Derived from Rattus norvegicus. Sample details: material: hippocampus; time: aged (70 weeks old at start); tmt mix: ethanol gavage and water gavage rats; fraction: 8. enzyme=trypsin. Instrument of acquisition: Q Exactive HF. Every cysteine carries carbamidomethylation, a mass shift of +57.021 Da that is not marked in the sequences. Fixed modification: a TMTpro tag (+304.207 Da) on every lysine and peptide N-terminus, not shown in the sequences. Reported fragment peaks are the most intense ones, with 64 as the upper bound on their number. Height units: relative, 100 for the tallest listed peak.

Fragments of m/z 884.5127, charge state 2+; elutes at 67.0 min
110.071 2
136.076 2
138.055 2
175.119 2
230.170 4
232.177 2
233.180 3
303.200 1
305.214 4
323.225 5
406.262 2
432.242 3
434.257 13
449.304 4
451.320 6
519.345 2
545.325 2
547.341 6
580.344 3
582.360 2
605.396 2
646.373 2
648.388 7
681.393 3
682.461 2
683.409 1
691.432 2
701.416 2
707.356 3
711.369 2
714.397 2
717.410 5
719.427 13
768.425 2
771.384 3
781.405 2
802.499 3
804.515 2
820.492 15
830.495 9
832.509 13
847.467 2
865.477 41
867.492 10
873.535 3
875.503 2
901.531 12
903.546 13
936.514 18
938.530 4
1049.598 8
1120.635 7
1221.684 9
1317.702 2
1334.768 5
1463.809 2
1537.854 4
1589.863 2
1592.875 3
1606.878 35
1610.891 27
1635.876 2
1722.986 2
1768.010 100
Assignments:
mz,ion
451.320,y1 +K
681.393,y3 +T[Dehydrated]M[Oxidation]
768.425,y4 +S
865.477,y5 +P
936.514,y6 +A
1049.598,y7 +L
1120.635,y8 +A
1221.684,y9 +T
1334.768,y10 +I
434.257,b1 +E
547.341,b2 +I
648.388,b3 +T
719.427,b4 +A
832.509,b5 +L
903.546,b6 +A
1317.702,b10
580.344,y2-H2O
847.467,y5-H2O
701.416,b4-H2O
406.262,a1
519.345,a2
691.432,a4
804.515,a5
875.503,parent-H2O++
1768.010,parent
305.214,whole tag
Call: EITALAPST[Dehydrated]M[Oxidation]K - 0.80; or EITALAPS[Dehydrated]TM[Oxidation]K - 0.10
The doubt is over which residue is modified.
Observed mass: 1767.011 Da